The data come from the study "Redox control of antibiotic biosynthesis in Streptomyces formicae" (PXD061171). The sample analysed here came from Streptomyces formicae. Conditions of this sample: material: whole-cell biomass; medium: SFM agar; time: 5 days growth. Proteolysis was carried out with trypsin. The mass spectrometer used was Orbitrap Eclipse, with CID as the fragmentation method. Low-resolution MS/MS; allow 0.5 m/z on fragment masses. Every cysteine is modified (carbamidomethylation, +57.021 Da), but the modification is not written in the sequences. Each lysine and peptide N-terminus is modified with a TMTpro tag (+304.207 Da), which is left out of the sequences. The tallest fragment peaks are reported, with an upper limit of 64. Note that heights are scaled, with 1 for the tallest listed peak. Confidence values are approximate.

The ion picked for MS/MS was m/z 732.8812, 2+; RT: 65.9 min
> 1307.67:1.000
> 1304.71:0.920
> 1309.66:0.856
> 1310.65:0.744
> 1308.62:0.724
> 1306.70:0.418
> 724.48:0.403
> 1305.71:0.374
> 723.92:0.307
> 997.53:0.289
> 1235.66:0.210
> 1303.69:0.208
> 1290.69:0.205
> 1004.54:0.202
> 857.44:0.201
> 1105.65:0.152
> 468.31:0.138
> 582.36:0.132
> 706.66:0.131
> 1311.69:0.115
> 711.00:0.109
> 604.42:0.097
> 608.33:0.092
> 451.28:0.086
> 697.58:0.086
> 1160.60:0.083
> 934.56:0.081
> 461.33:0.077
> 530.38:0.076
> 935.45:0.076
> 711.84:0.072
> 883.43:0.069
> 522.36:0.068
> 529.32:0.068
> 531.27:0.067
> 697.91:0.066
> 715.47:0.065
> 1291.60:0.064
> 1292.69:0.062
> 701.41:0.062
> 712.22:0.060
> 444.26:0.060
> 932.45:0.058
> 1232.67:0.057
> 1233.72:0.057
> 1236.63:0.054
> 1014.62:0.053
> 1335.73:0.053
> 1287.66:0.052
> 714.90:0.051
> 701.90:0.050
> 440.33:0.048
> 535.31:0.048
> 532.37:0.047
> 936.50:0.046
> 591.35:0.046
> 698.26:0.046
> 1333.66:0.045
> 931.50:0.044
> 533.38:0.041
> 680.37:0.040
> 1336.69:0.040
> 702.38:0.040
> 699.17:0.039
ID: YNFQFTGQR
Posterior probability: 0.99
Molecular formula: C61[13C]7H98N16[15N]2O18
Theoretical neutral mass: 1463.7482 Da
Precursor mass error: -0.2 ppm
Share of listed intensity explained: 21%
Bonds covered: 6 of 8
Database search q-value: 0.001
Order taken from the database: F3-Q4, G7-Q8
Ion assignments:
440.33: a(1)
444.26: y(4)-17
461.33: y(4)
468.31: b(1)
582.36: b(2)
591.35: y(5)-17
608.33: y(5)
701.41: a(3)
723.92: precursor-18(2+)
857.44: b(4)
883.43: y(7)
997.53: y(8)
1004.54: b(5)
1105.65: b(6)
1290.69: b(8)
1291.60: b(8) isotope